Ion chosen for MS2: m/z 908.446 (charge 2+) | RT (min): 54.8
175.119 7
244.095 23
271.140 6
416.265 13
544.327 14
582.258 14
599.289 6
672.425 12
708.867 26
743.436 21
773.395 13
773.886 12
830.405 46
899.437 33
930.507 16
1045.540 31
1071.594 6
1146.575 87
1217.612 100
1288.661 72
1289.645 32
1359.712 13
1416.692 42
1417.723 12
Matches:
#1 GVNEGAAATDEEKQQIR | confident, 99%
Mods: none | Share of listed intensity explained: 87% | Cleavages seen: 13 of 16 | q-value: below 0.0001 | Source protein: Periplasmic chaperone PpiD (PP_2304, Q88KI6) | Species: Pseudomonas putida | Precursor neutral mass: 1814.877 Da | Residues the ladder does not order: G1-V2, Q15-I16
Fragment ions:
- 175.12: y1
- 244.10: int NE
- 271.14: b3
- 416.27: y3
- 544.33: y4
- 582.26: b7-17
- 599.29: b7
- 672.43: y5
- 708.87: y13(2+)
- 773.40: y14(2+)
- 830.41: y15(2+)
- 899.44: precursor-18(2+)
- 930.51: y7
- 1045.54: y8
- 1146.58: y9
- 1217.61: y10
- 1288.66: y11
- 1359.71: y12
- 1416.69: y13

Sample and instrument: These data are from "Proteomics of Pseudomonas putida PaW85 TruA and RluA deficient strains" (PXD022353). This sample is of Pseudomonas putida KT2440 origin. Conditions of this sample: strain: PaW85 (KT2440 isogenic); material: whole cells; genotype: truA deletion; medium: M9 glucose + casamino acids; time: mid-log phase. Enzyme: trypsin. Acquisition instrument: LTQ Orbitrap XL.